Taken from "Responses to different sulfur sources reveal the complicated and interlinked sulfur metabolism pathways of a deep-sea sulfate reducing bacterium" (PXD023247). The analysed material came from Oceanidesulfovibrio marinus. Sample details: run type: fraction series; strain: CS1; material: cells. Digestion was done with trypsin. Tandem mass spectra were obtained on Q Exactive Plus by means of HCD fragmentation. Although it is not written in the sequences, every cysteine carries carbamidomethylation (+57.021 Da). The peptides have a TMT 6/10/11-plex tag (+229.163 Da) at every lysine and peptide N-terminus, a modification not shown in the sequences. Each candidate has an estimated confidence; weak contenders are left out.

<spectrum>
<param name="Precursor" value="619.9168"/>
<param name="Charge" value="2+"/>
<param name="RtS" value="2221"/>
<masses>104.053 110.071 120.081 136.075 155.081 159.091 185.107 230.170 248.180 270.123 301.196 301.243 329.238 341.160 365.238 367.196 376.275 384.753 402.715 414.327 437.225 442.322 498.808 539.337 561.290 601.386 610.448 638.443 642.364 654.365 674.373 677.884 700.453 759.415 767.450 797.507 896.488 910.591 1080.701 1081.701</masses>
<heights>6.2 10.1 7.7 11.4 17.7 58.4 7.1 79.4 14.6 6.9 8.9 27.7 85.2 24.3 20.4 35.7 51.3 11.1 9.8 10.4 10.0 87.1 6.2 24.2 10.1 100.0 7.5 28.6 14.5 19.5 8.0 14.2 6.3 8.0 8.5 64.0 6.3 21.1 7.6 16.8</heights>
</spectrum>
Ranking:
1. VLPVPQK (0.99)
Modified residues: only the fixed ones; Elemental formula: C53[13C]8H105N11[15N]2O13; Precursor error: +2.1 ppm; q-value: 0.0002; Order not shown by the fragments: P5-Q6
Peak assignments: y3 at 601.386; b2 at 442.322; b1 at 329.238; tag ion at 230.170; y5 at 797.507; y1 at 376.275; b4 at 638.443; a1 at 301.243; y6 at 910.591; a2 at 414.327; a4 at 610.448; y4 at 700.453